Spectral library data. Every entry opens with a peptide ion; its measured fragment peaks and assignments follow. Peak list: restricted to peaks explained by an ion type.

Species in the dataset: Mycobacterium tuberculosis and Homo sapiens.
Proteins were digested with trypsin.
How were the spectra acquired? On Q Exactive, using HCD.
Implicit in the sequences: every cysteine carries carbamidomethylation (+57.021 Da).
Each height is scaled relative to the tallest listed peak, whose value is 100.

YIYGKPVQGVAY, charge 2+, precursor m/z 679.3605
- 101.071 ... 5 (immonium Q)
- 129.102 ... 18 (internal-GV-CO)
- 136.076 ... 100 (immonium Y)
- 143.118 ... 3 (internal-VA-CO)
- 157.097 ... 3 (internal-GV)
- 169.133 ... 9 (internal-PV-CO)
- 171.113 ... 5 (internal-VA)
- 182.081 ... 34 (y1)
- 186.089 ... 3 (internal-QG)
- 186.123 ... 6 (internal-GK)
- 197.128 ... 7 (internal-PV)
- 226.155 ... 2 (internal-KP)
- 228.133 ... 5 (internal-VQ)
- 249.159 ... 94 (a2)
- 253.118 ... 19 (y2)
- 277.154 ... 26 (b2)
- 285.155 ... 6 (internal-VQG)
- 325.187 ... 12 (internal-PVQ)
- 349.187 ... 7 (internal-YGK)
- 356.193 ... 2 (internal-QGVA)
- 382.208 ... 8 (internal-PVQG)
- 453.283 ... 6 (internal-KPVQ)
- 481.277 ... 9 (internal-PVQGV)
- 552.316 ... 4 (internal-PVQGVA)
- 625.338 ... 2 (b5)
- 733.389 ... 7 (y7)
- 918.505 ... 5 (y9)
- 1006.536 ... 6 (b9)
- 1081.567 ... 10 (y10)
How sure: 99%

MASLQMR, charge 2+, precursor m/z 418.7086
- 101.071 ... 16 (immonium Q)
- 104.053 ... 78 (immonium M)
- 112.087 ... 5 (immonium R-NH3)
- 131.083 ... 2 (internal-AS-CO)
- 157.109 ... 3 (y1-H2O)
- 158.092 ... 19 (y1-NH3)
- 159.077 ... 3 (internal-AS)
- 159.093 ... 4 (y1-NH3 M+1)
- 173.128 ... 18 (internal-SL-CO)
- 175.089 ... 65 (a2)
- 175.118 ... 58 (y1)
- 183.114 ... 2 (internal-SL-H2O)
- 201.123 ... 9 (internal-SL)
- 203.084 ... 17 (b2)
- 242.149 ... 6 (internal-LQ)
- 260.107 ... 2 (internal-QM)
- 272.105 ... 5 (b3-H2O)
- 289.132 ... 12 (y2-NH3)
- 290.114 ... 6 (b3)
- 306.159 ... 10 (y2)
- 329.182 ... 8 (internal-SLQ)
- 400.219 ... 4 (internal-ASLQ)
- 416.207 ... 2 (y3-H2O)
- 434.217 ... 24 (y3)
- 513.249 ... 3 (b5-H2O)
- 530.276 ... 3 (y4-NH3)
- 547.300 ... 22 (y4)
- 616.321 ... 4 (y5-H2O)
- 617.306 ... 3 (y5-NH3)
- 634.332 ... 100 (y5)
- 687.358 ... 12 (y6-H2O)
- 705.369 ... 77 (y6)
How sure: 99%

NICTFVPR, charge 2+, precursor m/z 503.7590
- 112.087 ... 5 (immonium R-NH3)
- 120.081 ... 33 (immonium F)
- 133.043 ... 12 (immonium C(cam))
- 157.108 ... 1 (y1-H2O)
- 158.092 ... 5 (y1-NH3)
- 175.119 ... 23 (y1)
- 197.128 ... 2 (internal-VP)
- 200.139 ... 100 (a2)
- 221.128 ... 1 (internal-TF-CO)
- 228.134 ... 15 (b2)
- 234.090 ... 4 (internal-CT-CO)
- 244.074 ... 5 (internal-CT-H2O)
- 249.123 ... 3 (internal-TF)
- 255.144 ... 28 (y2-NH3)
- 262.085 ... 7 (internal-CT)
- 272.171 ... 31 (y2)
- 274.120 ... 2 (internal-IC)
- 354.213 ... 4 (y3-NH3)
- 371.137 ... 2 (b3-NH3)
- 371.240 ... 10 (y3)
- 388.164 ... 2 (b3)
- 391.142 ... 9 (internal-CTF-H2O)
- 409.153 ... 13 (internal-CTF)
- 508.219 ... 2 (internal-CTFV)
- 518.307 ... 21 (y4)
- 619.356 ... 36 (y5)
- 761.373 ... 4 (y6-H2O)
- 779.384 ... 92 (y6)
How sure: 99%